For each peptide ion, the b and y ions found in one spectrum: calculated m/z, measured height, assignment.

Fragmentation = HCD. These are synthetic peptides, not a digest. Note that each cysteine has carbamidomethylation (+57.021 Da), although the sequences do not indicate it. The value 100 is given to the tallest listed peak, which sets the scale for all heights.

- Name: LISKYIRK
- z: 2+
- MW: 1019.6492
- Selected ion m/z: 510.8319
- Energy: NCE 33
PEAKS
794.488: 100 y6
579.361: 39 y4
397.748: 28 y6²⁺
454.290: 15 y7²⁺
707.456: 14 y5
227.175: 13 b2
907.572: 8 y7
416.298: 7 y3
354.232: 5 y5²⁺
303.214: 3 y2
147.113: 2 y1
314.207: 2 b3
437.779: 2 b7²⁺
$$$$

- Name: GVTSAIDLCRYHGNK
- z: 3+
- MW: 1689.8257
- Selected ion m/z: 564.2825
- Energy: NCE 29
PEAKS
767.875: 100 y13²⁺
717.351: 51 y12²⁺
673.835: 39 y11²⁺
638.317: 24 y10²⁺
157.097: 19 b2
581.775: 12 y9²⁺
524.261: 11 y8²⁺
318.177: 9 y3
258.145: 5 b3
1162.542: 4 y9
147.113: 3 y1
261.156: 3 y2
455.236: 3 y4
934.431: 3 y7
1047.515: 3 y8
772.867: 2 b14²⁺
774.401: 2 y6
618.299: 1 y5
917.440: 1 b9
$$$$

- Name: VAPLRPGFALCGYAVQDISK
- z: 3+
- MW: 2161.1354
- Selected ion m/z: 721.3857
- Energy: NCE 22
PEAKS
996.522: 100 y18²⁺
980.505: 41 y9
760.420: 37 y7
689.383: 29 y6
171.113: 27 b2
570.771: 24 y10²⁺
1140.535: 22 y10
590.314: 17 y5
701.869: 16 b13²⁺
923.483: 14 y8
813.403: 13 y15²⁺
909.531: 13 b9
1022.615: 13 b10
462.256: 11 y4
591.826: 11 b11²⁺
737.387: 11 b14²⁺
234.145: 10 y2
537.351: 10 b5
511.811: 8 b10²⁺
620.337: 8 b12²⁺
627.313: 8 y11²⁺
1032.041: 8 y19²⁺
455.269: 6 b9²⁺
947.996: 6 y17²⁺
891.454: 5 y16²⁺
347.229: 3 y3
490.756: 3 y9²⁺
786.921: 3 b15²⁺
908.464: 3 b17²⁺
1239.667: 3 b12
147.113: 2 y1
662.832: 2 y12²⁺
838.493: 2 b8
850.951: 2 b16²⁺
965.006: 2 b18²⁺
1182.645: 2 b11
1253.620: 2 y11
$$$$

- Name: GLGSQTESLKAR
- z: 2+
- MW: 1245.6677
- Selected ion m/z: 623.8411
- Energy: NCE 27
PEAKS
538.788: 100 y10²⁺
804.457: 51 y7
510.278: 26 y9²⁺
1076.569: 23 y10
574.367: 22 y5
703.410: 21 y6
932.516: 19 y8
246.156: 13 y2
595.330: 11 y11²⁺
171.113: 10 b2
374.251: 10 y3
466.762: 9 y8²⁺
228.134: 8 b3
315.166: 8 b4
443.225: 7 b5
175.119: 6 y1
487.335: 6 y4
1019.548: 5 y9
501.267: 4 b10²⁺
1001.526: 4 b10
1072.563: 4 b11
544.273: 3 b6
673.315: 3 b7
873.431: 3 b9
$$$$

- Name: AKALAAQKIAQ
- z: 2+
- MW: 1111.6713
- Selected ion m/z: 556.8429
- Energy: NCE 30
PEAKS
200.139: 100 b2
729.425: 91 y7
913.547: 90 y9
658.388: 63 y6
842.509: 54 y8
271.176: 42 b3
384.261: 42 b4
459.293: 30 y4
654.393: 28 b7
587.351: 27 y5
455.298: 23 b5
521.324: 22 y10²⁺
526.335: 17 b6
331.198: 6 y3
$$$$

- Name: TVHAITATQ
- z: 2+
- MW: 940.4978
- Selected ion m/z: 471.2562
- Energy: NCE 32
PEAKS
147.076: 100 y1
409.219: 31 b4
248.124: 18 y2
338.182: 17 b3
522.303: 16 b5
623.351: 9 b6
694.388: 7 b7
$$$$

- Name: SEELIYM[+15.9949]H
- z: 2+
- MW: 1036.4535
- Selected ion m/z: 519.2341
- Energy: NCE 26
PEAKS
217.082: 100 b2
466.175: 84 y3
821.386: 75 y6
579.260: 71 y4
346.124: 68 b3
692.344: 55 y5
459.209: 37 b4
303.112: 20 y2
156.077: 18 y1
572.293: 8 b5
290.133: 4 y4²⁺
411.197: 4 y6²⁺
346.675: 2 y5²⁺
475.718: 1 y7²⁺
$$$$

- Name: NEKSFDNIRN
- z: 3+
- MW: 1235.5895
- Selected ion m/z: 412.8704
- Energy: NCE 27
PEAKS
289.162: 100 y2
516.289: 72 y4
402.246: 67 y3
865.416: 33 y7
497.259: 28 y8²⁺
631.316: 28 y5
133.061: 18 y1
552.775: 17 b9²⁺
561.781: 11 y9²⁺
778.384: 11 y6
721.315: 8 b6
835.358: 7 b7
244.093: 6 b2
459.220: 6 b4
361.161: 5 b6²⁺
201.627: 4 y3²⁺
$$$$

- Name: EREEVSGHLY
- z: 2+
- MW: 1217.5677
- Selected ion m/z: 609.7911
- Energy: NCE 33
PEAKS
787.358: 100 b7
462.712: 95 b8²⁺
924.417: 32 b8
519.254: 20 b9²⁺
295.165: 11 y2
730.337: 8 b6
182.081: 6 y1
544.236: 6 b4
643.305: 6 b5
432.224: 3 y3
545.270: 3 y9²⁺
576.278: 2 y5
286.151: 1 b2
489.246: 1 y4
$$$$